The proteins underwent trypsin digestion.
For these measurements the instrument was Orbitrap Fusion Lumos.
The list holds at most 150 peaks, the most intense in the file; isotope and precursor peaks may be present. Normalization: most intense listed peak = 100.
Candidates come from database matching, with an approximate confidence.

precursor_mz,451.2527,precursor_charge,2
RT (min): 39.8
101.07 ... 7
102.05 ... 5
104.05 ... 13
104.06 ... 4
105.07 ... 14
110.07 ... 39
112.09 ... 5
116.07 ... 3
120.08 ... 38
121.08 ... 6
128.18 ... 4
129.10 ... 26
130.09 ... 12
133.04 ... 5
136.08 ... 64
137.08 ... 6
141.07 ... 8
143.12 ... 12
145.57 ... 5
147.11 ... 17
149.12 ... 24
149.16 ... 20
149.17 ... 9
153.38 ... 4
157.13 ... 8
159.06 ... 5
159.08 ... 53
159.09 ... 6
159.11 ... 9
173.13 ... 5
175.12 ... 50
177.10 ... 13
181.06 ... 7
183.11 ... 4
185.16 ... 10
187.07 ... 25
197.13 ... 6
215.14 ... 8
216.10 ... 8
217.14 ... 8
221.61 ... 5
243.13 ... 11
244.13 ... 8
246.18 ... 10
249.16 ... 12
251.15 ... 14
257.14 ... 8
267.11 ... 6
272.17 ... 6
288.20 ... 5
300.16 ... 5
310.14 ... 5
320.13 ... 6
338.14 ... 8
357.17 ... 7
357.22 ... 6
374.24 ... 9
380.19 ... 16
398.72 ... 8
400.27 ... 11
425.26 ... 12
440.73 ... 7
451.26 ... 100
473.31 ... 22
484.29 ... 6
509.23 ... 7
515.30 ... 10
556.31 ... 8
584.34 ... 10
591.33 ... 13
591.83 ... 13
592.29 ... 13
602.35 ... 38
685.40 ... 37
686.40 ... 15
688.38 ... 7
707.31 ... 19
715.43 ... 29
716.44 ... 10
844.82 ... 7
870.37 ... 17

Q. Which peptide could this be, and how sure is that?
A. DALEVQVK (almost certain, 99%)

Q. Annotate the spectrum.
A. 147.11 [y1] | 246.18 [y2] | 374.24 [y3] | 473.31 [y4] | 602.35 [y5] | 715.43 [y6] | 187.07 [b2] | 300.16 [b3] | 129.10 [y1-18] | 130.09 [y1-17] | 357.22 [y3-17] | 584.34 [y5-18] | 159.08 [a2] | 357.17 [int(EVQ)] | 101.07 [Q immonium] | 102.05 [E immonium] | 716.44 [y6 13C]

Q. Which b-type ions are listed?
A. b2 and b3.